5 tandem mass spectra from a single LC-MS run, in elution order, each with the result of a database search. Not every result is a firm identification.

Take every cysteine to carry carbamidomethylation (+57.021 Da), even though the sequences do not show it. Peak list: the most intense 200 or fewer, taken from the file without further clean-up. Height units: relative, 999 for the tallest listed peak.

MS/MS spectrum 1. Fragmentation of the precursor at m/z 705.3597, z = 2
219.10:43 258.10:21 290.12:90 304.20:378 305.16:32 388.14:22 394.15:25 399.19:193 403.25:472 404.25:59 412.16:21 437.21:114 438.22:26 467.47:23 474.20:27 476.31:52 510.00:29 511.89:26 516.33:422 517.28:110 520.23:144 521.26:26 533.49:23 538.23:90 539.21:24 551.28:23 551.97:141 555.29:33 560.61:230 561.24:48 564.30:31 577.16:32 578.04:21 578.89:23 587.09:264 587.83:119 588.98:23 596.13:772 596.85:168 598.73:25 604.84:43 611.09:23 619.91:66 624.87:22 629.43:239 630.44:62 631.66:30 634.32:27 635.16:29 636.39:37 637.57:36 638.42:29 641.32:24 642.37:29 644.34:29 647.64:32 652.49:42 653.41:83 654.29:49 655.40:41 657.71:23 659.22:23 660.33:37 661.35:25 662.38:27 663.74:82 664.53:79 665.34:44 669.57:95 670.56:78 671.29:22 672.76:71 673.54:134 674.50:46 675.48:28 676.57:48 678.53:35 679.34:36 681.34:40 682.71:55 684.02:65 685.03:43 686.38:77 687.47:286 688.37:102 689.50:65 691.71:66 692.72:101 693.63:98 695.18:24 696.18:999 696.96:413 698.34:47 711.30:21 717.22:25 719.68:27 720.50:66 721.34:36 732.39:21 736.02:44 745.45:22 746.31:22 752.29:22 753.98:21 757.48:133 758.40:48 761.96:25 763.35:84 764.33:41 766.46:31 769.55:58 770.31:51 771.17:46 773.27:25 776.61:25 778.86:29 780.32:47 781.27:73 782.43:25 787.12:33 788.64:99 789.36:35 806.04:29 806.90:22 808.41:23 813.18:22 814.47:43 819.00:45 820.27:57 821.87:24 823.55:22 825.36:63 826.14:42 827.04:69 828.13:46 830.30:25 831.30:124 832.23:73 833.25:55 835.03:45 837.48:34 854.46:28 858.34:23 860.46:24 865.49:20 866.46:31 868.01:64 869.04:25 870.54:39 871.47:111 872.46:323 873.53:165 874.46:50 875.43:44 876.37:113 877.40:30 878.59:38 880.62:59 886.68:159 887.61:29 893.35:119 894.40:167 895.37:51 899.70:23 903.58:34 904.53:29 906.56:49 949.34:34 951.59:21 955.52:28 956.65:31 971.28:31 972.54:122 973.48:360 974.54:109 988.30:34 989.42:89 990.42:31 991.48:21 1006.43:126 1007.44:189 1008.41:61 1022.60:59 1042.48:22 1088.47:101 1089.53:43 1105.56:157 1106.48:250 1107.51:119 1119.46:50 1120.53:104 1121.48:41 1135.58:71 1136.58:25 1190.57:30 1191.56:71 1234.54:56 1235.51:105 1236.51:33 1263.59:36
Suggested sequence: AFAM[Oxidation]TN[Deamidated]QILVER
Estimated confidence: 95%
Peak assignments:
219.10  b2
290.12  b3
304.20  y2
403.25  y3
404.25  y3 M+1
437.21  b4
438.22  b4 M+1
516.33  y4
517.28  y4 M+1
520.23  b5-H2O
521.26  b5-H2O M+1
538.23  b5
539.21  b5 M+1
551.97  y9-H2O^2+
596.13  y10^2+
629.43  y5
630.44  y5 M+1
653.41  b6
696.18  precursor-H2O^2+
757.48  y6
758.40  y6 M+1
763.35  b7-H2O
781.27  b7
782.43  b7 M+1
854.46  y7-H2O
872.46  y7
873.53  y7 M+1
876.37  b8-H2O
894.40  b8
895.37  b8 M+1
955.52  y8-H2O
973.48  y8
974.54  y8 M+1
989.42  b9-H2O
1007.44  b9
1008.41  b9 M+1
1088.47  b10-H2O
1106.48  b10
1107.51  b10 M+1
1120.53  y9
1121.48  y9 M+1
1235.51  b11
1236.51  b11 M+1

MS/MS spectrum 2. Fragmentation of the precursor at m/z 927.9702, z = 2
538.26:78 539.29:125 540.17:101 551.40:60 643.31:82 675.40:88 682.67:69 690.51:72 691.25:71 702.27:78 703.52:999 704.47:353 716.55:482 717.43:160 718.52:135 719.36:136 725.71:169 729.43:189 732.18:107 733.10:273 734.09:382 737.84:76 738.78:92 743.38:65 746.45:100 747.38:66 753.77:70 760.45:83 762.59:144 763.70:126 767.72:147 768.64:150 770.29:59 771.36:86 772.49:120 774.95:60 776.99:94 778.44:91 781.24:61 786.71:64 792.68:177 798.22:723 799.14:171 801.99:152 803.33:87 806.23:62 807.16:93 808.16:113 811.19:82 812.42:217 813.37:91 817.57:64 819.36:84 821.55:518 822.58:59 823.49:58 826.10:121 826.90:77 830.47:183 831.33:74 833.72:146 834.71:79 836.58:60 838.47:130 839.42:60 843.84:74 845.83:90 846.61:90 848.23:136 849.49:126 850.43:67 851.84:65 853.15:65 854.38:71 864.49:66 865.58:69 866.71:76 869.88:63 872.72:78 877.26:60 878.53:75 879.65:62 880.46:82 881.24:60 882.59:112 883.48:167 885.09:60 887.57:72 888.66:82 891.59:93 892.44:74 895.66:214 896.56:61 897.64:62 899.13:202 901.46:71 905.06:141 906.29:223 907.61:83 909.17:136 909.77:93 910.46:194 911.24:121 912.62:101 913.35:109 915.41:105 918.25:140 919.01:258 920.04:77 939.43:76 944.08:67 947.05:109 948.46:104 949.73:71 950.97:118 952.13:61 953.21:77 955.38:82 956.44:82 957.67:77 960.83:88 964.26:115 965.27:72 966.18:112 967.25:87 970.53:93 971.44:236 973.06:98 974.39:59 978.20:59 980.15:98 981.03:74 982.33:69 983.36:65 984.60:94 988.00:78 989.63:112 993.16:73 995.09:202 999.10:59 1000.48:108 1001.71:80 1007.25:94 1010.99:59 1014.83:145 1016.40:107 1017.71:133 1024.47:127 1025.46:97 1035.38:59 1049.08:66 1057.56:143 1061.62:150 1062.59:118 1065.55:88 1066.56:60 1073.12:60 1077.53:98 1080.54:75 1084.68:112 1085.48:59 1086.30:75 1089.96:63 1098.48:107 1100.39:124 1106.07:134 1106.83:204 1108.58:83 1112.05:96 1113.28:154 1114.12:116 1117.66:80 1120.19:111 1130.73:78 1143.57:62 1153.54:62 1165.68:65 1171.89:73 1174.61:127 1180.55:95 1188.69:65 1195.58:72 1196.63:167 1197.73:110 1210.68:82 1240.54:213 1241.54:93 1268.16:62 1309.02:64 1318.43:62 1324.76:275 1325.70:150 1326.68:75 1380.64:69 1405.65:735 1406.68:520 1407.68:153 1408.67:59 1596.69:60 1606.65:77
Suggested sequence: none found

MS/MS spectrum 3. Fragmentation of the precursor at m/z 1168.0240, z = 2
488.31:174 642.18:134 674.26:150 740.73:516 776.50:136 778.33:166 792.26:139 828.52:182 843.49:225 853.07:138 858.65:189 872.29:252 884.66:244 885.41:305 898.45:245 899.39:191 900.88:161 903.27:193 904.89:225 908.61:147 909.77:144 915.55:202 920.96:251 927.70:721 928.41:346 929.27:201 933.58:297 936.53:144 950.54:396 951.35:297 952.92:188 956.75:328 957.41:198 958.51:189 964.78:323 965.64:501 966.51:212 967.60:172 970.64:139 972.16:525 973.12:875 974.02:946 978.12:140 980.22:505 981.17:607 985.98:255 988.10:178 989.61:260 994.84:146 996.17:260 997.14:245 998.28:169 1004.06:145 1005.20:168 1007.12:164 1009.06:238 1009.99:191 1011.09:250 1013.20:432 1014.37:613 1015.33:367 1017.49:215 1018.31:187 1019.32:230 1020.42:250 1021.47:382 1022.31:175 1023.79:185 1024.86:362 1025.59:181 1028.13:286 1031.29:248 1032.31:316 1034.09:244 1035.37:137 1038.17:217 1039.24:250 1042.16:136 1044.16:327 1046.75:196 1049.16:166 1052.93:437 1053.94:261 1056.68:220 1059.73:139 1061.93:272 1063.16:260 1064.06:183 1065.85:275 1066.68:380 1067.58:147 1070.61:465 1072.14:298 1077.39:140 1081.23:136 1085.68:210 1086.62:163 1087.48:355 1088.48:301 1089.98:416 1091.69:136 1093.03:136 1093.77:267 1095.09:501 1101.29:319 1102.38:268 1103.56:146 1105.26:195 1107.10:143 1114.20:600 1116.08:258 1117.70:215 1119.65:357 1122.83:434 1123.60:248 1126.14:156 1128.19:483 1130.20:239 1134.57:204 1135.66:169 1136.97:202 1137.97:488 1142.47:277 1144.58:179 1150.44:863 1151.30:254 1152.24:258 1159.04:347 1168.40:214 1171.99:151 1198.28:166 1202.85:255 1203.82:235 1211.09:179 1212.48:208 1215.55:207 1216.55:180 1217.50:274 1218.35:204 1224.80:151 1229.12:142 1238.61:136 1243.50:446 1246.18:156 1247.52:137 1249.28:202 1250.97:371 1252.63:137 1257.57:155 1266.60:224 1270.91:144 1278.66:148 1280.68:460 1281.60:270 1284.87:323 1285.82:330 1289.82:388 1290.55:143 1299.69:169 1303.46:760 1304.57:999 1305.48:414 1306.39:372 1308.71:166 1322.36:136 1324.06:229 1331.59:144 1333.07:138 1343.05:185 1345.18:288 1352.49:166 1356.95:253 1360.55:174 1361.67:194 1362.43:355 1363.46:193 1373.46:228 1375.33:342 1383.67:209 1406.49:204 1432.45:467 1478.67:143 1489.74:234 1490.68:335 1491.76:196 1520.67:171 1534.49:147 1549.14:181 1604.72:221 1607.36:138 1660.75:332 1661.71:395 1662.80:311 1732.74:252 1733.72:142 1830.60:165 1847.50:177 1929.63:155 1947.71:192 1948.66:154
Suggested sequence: TEQDEAGNWSEDEDQIVQLK via the M+1 peak
Estimated confidence: 50%
Alternatives: TEQDEAGN[Deamidated]WSEDEDQIVQLK (25%); none of these (25%)
Peak assignments under the best match:
674.26  b6
843.49  y7
1014.37  b9-NH3
1015.33  b9-NH3 M+1
1031.29  b9
1087.48  y9
1088.48  y9 M+1
1247.52  b11
1303.46  y11
1362.43  b12
1363.46  b12 M+1
1489.74  y12
1660.75  y14
1661.71  y14 M+1

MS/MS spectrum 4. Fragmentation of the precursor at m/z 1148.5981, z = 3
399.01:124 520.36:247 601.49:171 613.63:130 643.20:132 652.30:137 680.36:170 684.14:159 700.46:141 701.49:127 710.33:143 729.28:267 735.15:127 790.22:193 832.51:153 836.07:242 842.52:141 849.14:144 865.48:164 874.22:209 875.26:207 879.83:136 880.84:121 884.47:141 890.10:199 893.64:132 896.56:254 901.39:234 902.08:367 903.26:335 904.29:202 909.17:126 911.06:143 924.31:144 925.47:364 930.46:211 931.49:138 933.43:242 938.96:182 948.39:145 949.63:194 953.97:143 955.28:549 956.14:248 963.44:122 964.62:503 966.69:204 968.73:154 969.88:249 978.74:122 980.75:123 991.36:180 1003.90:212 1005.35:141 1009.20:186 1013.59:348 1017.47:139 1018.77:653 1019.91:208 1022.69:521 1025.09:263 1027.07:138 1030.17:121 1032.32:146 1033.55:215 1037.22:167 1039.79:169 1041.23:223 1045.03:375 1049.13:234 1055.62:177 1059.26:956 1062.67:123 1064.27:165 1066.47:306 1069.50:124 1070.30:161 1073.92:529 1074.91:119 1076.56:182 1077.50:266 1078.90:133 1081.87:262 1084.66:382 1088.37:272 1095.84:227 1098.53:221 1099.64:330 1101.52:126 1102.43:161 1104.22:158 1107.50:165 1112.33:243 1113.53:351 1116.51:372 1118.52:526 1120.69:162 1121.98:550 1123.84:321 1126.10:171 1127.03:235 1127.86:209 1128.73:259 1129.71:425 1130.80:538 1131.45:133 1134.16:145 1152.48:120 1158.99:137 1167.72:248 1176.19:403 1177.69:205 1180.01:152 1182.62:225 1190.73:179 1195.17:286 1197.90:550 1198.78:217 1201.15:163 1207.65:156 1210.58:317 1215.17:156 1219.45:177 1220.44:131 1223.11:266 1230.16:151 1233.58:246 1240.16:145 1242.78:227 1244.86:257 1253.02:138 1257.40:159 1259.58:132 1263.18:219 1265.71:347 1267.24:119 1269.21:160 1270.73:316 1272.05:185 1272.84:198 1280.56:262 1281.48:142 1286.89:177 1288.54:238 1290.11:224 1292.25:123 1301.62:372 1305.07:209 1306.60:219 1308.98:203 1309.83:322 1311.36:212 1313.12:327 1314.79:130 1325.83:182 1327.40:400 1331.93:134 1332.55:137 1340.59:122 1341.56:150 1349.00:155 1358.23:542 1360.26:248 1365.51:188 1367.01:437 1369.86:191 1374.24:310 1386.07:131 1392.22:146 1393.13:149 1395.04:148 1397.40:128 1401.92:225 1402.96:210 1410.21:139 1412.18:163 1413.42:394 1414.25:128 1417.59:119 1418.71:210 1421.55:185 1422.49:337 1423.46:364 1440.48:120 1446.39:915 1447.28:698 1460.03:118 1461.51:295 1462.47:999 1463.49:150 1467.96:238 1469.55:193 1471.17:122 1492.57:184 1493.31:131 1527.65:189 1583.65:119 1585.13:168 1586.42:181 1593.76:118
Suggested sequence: YIAIASTTVETSEPEKEVEPALELLEPIDQK via the M+1 peak
Estimated confidence: 45%
Alternatives: none of these (55%)
Peak assignments:
842.52  y7
925.47  b17^2+
1084.66  y9
1123.84  b21^2+
1197.90  y10 or y21^2+
1244.86  b23^2+
1301.62  b24^2+
1422.49  b26^2+
1471.17  b27^2+
1527.65  b28^2+
1585.13  b29^2+

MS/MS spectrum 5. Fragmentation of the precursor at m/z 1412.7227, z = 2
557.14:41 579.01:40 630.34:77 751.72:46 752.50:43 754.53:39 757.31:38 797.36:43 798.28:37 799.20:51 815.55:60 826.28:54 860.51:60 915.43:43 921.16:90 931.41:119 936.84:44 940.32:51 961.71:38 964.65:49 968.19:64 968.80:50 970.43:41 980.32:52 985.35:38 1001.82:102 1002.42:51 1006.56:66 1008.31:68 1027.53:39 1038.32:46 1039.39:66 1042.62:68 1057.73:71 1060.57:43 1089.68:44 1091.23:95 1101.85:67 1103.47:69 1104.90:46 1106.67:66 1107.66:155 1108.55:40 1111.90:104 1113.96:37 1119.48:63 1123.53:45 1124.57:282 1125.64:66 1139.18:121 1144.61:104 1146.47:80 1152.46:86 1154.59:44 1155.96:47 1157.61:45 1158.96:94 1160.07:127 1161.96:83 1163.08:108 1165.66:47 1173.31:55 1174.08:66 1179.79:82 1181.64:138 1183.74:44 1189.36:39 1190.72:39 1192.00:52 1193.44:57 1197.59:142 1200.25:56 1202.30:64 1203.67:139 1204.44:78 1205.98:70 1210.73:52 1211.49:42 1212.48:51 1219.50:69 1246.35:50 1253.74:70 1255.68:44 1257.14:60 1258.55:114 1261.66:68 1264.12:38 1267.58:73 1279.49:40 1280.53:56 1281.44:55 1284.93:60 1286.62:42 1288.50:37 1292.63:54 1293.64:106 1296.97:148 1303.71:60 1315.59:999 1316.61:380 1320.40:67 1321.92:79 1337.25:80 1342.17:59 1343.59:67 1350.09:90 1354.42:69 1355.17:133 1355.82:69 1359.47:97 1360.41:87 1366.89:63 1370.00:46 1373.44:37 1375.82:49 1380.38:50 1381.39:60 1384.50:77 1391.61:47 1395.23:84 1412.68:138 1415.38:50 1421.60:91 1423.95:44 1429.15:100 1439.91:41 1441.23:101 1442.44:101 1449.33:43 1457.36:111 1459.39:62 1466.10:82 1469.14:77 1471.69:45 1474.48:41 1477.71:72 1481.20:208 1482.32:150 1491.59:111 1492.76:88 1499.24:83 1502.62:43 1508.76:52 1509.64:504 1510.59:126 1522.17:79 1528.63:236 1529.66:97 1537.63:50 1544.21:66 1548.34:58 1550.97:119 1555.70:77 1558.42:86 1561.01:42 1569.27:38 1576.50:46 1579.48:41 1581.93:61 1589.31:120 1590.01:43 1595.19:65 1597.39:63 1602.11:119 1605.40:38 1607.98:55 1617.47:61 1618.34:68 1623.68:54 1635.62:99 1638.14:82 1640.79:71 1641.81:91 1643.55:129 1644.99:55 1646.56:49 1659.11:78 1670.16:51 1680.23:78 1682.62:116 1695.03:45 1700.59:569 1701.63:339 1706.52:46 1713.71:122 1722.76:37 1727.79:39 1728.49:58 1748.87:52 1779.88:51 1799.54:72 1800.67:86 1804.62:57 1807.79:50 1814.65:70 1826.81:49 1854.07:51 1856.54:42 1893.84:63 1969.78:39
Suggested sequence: GQILAM[Oxidation]ANPIVGN[Deamidated]GGVPDTAALDDLGLSK
Estimated confidence: 85%
Alternatives: none of these (15%)
Peak assignments:
630.34  b6
797.36  b8-H2O
860.51  y8
931.41  y9
1002.42  y10
1103.47  y11
1107.66  b11-NH3
1108.55  b11-NH3 M+1
1124.57  b11
1125.64  b11 M+1
1181.64  b12
1279.49  b13-NH3
1315.59  y13
1316.61  y13 M+1
1471.69  y15
1491.59  b16-H2O
1492.76  b16-H2O M+1
1509.64  b16
1510.59  b16 M+1
1528.63  y16
1529.66  y16 M+1
1643.55  y17
1700.59  y18
1701.63  y18 M+1
1893.84  b20

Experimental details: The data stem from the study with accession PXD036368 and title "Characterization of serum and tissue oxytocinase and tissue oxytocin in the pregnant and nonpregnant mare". The sample analysed here came from Equus caballus. The study characterizes oxytocinase (LNPEP) and oxytocin (OXT) in mares across reproductive states and tissues. For LC-MS/MS, SDS-PAGE gel bands at the expected molecular weights of LNPEP (about 115-150 kDa) and OXT (about 10-17 kDa) were excised from equine tissue extracts to confirm protein identity. Tissue homogenized in RIPA buffer, SDS-PAGE, gel bands excised, in-gel trypsin digestion; nanoLC on PepMap C18 with a 60 min gradient, Orbitrap Fusion positive mode, DDA with CID ion-trap MS/MS. Protease for the digest: trypsin. The experiment used Orbitrap Fusion as its mass spectrometer. Expect fragment mass errors of up to 0.5 m/z.